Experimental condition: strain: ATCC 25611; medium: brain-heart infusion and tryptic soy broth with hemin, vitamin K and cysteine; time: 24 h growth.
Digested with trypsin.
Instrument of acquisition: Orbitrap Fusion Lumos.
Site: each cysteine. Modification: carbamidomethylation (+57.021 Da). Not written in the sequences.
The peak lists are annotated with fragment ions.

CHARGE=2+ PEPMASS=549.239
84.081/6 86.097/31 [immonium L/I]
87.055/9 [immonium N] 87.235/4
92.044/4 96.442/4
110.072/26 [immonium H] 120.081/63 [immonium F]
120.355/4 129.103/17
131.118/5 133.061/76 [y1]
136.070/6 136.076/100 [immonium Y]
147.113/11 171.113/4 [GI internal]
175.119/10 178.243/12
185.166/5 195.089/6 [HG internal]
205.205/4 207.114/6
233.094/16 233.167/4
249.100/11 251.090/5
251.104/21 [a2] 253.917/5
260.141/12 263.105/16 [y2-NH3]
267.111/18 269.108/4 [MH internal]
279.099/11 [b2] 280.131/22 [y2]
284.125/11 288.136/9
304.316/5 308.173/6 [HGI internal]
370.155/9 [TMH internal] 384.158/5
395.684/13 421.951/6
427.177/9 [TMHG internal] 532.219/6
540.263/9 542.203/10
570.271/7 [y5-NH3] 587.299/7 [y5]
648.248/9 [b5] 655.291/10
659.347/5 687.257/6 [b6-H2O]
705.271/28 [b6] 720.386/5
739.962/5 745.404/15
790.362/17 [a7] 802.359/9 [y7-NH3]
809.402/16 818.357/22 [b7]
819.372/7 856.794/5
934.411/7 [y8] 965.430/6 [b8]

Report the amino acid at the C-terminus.
N = asparagine.

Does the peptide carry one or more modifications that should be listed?
Negative.

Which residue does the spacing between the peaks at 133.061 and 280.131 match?
Gap of 147.070 observed, consistent with residue mass 147.068 for phenylalanine (F).

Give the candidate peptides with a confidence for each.
YDTMHGIFN
Confidence: 99%

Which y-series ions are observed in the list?
y1, y2, y5 and y8.

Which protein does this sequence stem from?
Glyceraldehyde-3-phosphate dehydrogenase (gap, A0A0S3UIF6), residues 49 to 57 (not unique: other genes encoding it, 1).

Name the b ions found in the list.
b2, b5, b6, b7 and b8.